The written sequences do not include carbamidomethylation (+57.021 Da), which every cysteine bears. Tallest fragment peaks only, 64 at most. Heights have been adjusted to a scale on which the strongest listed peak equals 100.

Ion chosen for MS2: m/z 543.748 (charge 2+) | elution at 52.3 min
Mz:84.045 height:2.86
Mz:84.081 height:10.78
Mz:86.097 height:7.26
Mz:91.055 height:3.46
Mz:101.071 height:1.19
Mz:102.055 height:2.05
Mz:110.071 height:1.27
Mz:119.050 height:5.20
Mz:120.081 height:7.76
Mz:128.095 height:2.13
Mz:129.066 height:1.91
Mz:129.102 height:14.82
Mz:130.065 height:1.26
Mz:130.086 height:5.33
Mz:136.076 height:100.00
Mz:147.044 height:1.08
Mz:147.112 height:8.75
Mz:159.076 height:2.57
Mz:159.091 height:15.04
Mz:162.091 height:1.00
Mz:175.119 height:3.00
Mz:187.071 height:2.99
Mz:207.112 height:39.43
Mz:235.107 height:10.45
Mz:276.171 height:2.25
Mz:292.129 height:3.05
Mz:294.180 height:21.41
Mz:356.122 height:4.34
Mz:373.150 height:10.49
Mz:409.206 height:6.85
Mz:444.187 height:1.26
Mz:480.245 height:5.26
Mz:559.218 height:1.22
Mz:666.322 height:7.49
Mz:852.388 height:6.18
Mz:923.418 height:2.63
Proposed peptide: YAGEWADFK
ID confidence: very strong, 99%
Modified residues: none | Monoisotopic mass: 1085.4818 Da | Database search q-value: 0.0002 | Precursor neutral mass: 1085.481 Da | Residues whose order the peaks leave open: none
Peak labels: 147.11 = y(1) | 294.18 = y(2) | 409.21 = y(3) | 480.25 = y(4) | 666.32 = y(5) | 852.39 = y(7) | 923.42 = y(8) | 235.11 = b(2) | 292.13 = b(3) | 129.10 = y(1)-H2O | 130.09 = y(1)-NH3 | 276.17 = y(2)-H2O | 207.11 = a(2) | 101.07 = int(AG-CO) | 129.07 = int(AG) | 159.08 = int(GE-CO) | 187.07 = int(GE) | 373.15 = int(GEW) | 444.19 = int(AGEW) | 84.05 = immonium E-H2O | 84.08 = immonium K-NH3 | 102.06 = immonium E | 120.08 = immonium F | 136.08 = immonium Y | 159.09 = immonium W

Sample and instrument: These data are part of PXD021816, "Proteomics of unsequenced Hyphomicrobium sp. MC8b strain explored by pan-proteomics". This sample is of Hyphomicrobium sp. MC8b origin. Proteins were subjected to digestion with trypsin. Acquired on Q Exactive HF.